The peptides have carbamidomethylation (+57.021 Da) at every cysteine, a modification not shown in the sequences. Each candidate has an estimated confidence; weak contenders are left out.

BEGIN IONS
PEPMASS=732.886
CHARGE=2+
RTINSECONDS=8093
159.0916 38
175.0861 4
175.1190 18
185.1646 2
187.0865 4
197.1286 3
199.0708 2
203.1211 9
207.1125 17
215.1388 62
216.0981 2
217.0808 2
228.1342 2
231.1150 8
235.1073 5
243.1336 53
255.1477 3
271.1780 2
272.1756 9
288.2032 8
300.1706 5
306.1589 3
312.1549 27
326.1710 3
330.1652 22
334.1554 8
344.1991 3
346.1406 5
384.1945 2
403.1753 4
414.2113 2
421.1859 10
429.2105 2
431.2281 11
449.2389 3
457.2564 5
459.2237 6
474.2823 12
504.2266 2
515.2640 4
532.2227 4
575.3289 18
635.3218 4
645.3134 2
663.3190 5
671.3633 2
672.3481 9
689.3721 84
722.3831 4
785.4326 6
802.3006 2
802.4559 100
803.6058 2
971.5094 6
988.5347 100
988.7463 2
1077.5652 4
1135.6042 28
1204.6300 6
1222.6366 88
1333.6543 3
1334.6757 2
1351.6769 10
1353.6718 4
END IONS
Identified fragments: y1 = 175.12 | y2 = 288.20 | y3 = 474.28 | y4 = 575.33 | y5 = 689.37 | y6 = 802.46 | y7 = 988.53 | y8 = 1135.60 | y9 = 1222.64 | y10 = 1351.68 | b2 = 243.13 | b3 = 330.17 | b5 = 663.32 | y2-17 = 271.18 | y3-17 = 457.26 | y5-18 = 671.36 | y5-17 = 672.35 | y6-17 = 785.43 | y7-17 = 971.51 | y9-18 = 1204.63 | b3-18 = 312.15 | b4-18 = 459.22 | a2 = 215.14 | a5 = 635.32 | int. ES-18 = 199.07 | int. SF-28 = 207.11 | int. NT = 216.10 | int. ES = 217.08 | int. IN = 228.13 | int. SF = 235.11 | int. WI-28 = 272.18 | int. WI = 300.17 | int. FW-28 = 306.16 | int. FW = 334.16 | int. SFW-18 = 403.18 | int. WIN = 414.21 | int. SFW = 421.19 | int. WINT = 515.26 | Imm-W = 159.09
Peptide call: LESFWINTWLR 99%
Mods: none
Calculated monoisotopic mass: 1463.7561 Da
Intensity explained: 90%
Cleavages seen: 10 of 10
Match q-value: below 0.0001
Protein match: Stress response protein (B9G79_17175, A0A1Z3NCK0)
Residues: 212-222
Taxon: Bdellovibrio bacteriovorus
Measured neutral mass: 1463.757 Da
Residues the ladder does not order: none

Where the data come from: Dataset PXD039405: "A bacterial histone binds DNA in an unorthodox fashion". The sample: organism: Bdellovibrio bacteriovorus; material: cells; extract: whole cell extract; method: Q Exactive, HCD, 120 min gradient. The digestion used trypsin. Acquired with HCD fragmentation.